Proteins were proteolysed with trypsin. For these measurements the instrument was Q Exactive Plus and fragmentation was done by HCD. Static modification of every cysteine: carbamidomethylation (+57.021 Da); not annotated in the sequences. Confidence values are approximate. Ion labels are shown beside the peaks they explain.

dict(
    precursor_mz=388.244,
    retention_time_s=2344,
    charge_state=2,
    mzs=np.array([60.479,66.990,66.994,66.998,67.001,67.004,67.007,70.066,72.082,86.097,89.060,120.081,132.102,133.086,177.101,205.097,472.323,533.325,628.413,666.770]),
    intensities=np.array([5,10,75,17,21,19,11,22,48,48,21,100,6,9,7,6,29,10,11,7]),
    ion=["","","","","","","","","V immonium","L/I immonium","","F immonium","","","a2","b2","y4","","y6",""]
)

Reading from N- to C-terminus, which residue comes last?
Residue: arginine (R).

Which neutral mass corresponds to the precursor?
774.473 Da, the result of (m/z minus 1.00728) times 2.

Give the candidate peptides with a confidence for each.
FGVLLAR
Confidence in the match: highly likely

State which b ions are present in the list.
b2.

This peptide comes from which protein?
Two-component response regulator cenR (cenR, A0A0H3CEJ4), residues 110 to 116.